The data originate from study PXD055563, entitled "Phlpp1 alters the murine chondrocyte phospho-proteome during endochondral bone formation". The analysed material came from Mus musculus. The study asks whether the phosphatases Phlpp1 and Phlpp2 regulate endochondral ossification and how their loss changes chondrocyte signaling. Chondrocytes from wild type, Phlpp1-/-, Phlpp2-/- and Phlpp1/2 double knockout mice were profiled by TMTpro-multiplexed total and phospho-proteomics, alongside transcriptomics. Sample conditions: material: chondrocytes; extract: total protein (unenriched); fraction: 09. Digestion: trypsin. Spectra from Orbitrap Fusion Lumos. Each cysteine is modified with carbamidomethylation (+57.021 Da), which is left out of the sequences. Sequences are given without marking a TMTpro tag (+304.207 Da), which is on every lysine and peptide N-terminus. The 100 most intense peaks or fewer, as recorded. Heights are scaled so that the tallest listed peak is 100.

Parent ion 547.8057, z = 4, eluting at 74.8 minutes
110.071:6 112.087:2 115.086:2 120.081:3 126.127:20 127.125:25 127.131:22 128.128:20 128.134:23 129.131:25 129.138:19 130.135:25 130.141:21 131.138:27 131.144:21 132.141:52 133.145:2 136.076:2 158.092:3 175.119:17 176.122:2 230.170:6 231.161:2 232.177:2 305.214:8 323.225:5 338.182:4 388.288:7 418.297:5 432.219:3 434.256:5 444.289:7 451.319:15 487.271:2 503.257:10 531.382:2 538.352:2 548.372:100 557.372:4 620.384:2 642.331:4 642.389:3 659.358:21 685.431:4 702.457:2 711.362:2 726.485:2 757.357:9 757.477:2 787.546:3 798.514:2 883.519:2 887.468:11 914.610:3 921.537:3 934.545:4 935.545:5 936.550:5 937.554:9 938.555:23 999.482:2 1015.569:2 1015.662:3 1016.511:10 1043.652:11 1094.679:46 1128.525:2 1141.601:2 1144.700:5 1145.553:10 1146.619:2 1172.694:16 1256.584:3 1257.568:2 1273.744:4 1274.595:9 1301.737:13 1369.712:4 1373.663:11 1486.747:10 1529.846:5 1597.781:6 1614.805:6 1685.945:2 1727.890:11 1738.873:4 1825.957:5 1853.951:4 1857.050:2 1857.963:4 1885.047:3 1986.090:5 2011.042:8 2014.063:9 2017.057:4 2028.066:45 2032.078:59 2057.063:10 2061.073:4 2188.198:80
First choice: RIQLVEEELDRAQER
ID confidence: 99%
Formula: C86[13C]7H159N27[15N]2O31
Theoretical neutral mass: 2187.1932 Da
Error: +0.2 ppm
Stretches of unproven order: L9-D10
Annotated peaks: prec (2188.20), reporter (132.14), reporter (131.14), reporter (129.13), reporter (130.14), reporter (127.13), reporter (128.13), reporter (127.13), reporter (131.14), reporter (130.14), y5 (659.36), reporter (126.13), reporter (128.13), reporter (129.14), y1 (175.12), b7 (1172.69), b8 (1301.74), y11 (1373.66), b6 (1043.65), y14 (1727.89), y7 (887.47), y12 (1486.75), y4 (503.26), y9 (1145.55), y8 (1016.51), y6-NH3 (757.36), y10 (1274.60), cleaved tag (305.21), y13 (1614.81), y13-NH3 (1597.78), a7 (1144.70), b10 (1529.85), a8 (1273.74), b3-NH3 (685.43), b2-NH3 (557.37), y5-NH3 (642.33), b5 (914.61), b13 (1885.05), a6 (1015.66), y1-NH3 (158.09), y3 (432.22), y10-H2O (1256.58), y8-NH3 (999.48), y10-NH3 (1257.57), b11 (1685.95), y9-NH3 (1128.53), Imm-R-NH3 (112.09), a13 (1857.05), b1++ (231.16), b4-NH3 (798.51), reporter (133.15), b3 (702.46), y1 isotope (176.12)